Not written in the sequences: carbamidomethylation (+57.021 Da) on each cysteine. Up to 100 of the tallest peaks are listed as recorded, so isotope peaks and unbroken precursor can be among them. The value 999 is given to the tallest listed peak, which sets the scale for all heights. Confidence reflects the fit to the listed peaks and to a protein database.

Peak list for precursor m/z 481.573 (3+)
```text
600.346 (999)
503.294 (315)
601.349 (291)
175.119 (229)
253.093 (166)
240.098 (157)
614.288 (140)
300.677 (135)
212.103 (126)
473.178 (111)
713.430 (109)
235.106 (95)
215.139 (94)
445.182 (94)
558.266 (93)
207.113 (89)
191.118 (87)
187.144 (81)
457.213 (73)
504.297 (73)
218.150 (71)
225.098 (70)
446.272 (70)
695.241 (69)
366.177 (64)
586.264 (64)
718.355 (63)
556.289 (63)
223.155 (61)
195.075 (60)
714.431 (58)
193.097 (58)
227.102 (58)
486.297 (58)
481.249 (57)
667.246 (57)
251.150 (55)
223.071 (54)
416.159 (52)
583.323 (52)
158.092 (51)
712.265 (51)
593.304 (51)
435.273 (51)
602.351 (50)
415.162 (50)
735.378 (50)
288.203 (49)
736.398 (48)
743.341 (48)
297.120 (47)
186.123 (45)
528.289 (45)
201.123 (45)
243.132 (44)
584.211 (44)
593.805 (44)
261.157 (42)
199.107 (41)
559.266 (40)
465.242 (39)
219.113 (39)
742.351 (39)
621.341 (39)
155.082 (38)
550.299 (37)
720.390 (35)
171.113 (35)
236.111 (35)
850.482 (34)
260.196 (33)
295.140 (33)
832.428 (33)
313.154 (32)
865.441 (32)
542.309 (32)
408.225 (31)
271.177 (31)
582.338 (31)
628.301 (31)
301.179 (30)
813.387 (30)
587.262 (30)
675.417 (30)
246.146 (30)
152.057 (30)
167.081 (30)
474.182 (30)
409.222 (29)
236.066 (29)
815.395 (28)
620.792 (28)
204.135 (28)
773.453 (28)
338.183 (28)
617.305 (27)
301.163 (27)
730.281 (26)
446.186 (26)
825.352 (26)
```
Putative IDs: {"EQGYDHLPGGTLR": 0.99}
Molecular formula: C62H95N19O21 | Bond coverage: 8 of 12 | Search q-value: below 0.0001
Peak identities: 175.119 is y1, 288.203 is y2, 446.272 is y4, 503.294 is y5, 600.346 is y6, 300.677 is y6++, 713.430 is y7, 850.482 is y8, 593.304 is y11++, 730.281 is b6, 158.092 is y1-NH3, 271.177 is y2-NH3, 186.123 is y3-H2O++, 582.338 is y6-H2O, 583.323 is y6-NH3, 240.098 is b2-H2O, 297.120 is b3-H2O, 712.265 is b6-H2O, 825.352 is b7-H2O, 212.103 is internal PGG, 366.177 is internal DHL, 416.159 is internal YDH, 473.178 is internal GYDH, 301.179 is y6++ M+1, 474.182 is internal GYDH M+1, 504.297 is y5 M+1, 593.805 is y11++ M+1, 601.349 is y6 M+1, 602.351 is y6 M+2, 714.431 is y7 M+1

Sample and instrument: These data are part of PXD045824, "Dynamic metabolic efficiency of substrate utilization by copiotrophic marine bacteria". The study covers Alteromonas macleodii and Ruegeria pomeroyi DSS-3. Conditions of this sample: strain: DSS-3; material: cells; medium: glucose + acetate. Protein digestion was performed with trypsin. The instrument was Orbitrap Fusion.